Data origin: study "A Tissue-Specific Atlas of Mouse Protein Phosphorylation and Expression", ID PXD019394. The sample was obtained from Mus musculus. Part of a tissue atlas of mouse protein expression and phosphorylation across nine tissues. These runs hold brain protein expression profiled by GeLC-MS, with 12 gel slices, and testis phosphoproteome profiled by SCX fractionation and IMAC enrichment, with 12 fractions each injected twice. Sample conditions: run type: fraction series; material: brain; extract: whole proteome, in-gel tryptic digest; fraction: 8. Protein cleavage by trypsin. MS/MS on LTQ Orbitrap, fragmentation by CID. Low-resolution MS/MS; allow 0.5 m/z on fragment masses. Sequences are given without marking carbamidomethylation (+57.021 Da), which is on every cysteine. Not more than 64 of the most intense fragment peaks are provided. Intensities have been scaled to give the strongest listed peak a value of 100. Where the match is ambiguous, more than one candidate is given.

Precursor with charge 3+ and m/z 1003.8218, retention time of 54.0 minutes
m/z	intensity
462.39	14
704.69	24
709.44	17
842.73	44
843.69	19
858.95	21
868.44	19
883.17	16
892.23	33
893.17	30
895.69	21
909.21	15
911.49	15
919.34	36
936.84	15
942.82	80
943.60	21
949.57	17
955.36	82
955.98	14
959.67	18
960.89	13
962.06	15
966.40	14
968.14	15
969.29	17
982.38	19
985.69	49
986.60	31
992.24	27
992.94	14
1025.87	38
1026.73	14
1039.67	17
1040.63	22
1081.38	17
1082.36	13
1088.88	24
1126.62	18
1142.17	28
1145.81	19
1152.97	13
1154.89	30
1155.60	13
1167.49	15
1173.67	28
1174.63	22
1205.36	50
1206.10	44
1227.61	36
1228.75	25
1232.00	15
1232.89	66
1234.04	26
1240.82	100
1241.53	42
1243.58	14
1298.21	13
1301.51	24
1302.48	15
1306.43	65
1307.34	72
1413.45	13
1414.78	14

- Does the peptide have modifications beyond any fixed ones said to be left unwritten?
  No, none to report.

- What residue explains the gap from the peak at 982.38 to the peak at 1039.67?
  Between the peaks lies a gap of 57.29, matching glycine (G), for which the residue mass is 57.02.

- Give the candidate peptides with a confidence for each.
  LATLMATEEGRPHFEVTSGSSVYHFDK
Probability correct: 99%

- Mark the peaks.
  709.44,y(5)
982.38,y(8)
1039.67,y(9)
1126.62,y(10)
1227.61,y(11)
919.34,y(16) 2+
1025.87,y(18) 2+
1154.89,y(20) 2+
1205.36,y(21) 2+
1240.82,y(22) 2+
1306.43,y(23) 2+
1413.45,y(25) 2+
966.40,y(26) 3+
1173.67,b(11)
704.69,b(13) 2+
842.73,b(15) 2+
892.23,b(16) 2+
985.69,b(18) 2+
1232.89,b(23) 2+
1301.51,b(24) 2+
955.36,b(26) 3+
1155.60,b(11)-H2O
883.17,b(16)-H2O 2+
1142.17,b(22)-H2O 2+
942.82,b(17) 2+ or y(25) 3+
1174.63,b(11) M+1
1228.75,y(11) M+1

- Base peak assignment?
  m/z 1240.82 corresponds to y(22) 2+, i.e. the last 22 residues (ATEEGRPHFEVTSGSSVYHFDK), charge 2+.